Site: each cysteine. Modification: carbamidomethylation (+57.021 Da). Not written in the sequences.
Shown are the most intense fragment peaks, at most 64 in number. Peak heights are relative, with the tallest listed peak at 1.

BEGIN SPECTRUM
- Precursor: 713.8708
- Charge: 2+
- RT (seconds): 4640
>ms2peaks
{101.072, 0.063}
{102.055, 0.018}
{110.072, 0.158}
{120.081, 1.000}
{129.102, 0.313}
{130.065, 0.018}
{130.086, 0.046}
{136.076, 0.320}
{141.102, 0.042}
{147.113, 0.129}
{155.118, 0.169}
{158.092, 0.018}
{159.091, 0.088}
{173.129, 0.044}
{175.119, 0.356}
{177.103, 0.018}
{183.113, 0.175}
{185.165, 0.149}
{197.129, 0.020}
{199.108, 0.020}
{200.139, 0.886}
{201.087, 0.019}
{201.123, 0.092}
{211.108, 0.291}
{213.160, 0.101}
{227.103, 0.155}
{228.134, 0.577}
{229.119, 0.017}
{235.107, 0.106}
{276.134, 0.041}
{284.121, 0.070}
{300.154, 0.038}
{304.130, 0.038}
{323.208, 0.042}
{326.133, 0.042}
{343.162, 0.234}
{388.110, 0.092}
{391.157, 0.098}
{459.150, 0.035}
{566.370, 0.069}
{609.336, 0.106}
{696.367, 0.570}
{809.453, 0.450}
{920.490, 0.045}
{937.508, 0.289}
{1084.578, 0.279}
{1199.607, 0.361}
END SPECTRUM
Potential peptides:
* NLDFQISSFSLR | 99%
Mods: none
Chemical formula: C64H99N17O20
Mass error: +1.3 ppm
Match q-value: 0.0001
Ion assignments:
175.119,y1
609.336,y5
696.367,y6
809.453,y7
937.508,y8
1084.578,y9
1199.607,y10
228.134,b2
343.162,b3
158.092,y1-NH3
920.490,y8-NH3
211.108,b2-NH3
326.133,b3-NH3
200.139,a2
173.129,internal IS-CO
183.113,internal IS-H2O
201.123,internal IS
229.119,internal LD
235.107,internal SF
276.134,internal FQ
101.072,Imm-Q
120.081,Imm-F

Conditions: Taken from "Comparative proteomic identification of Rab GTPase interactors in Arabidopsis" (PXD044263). Species: Arabidopsis thaliana. Conditions of this sample: strain: Col-0; material: roots; treatment: naphthyl acetic acid; dose: 5 µM; time: 3 days after treatment (17 days growth); medium: 0.3x Murashige and Skoog, 1% sucrose, liquid; extract: anti-GFP co-immunoprecipitation of crosslinked microsomes. For digestion, trypsin was used. Instrument of acquisition: Q Exactive.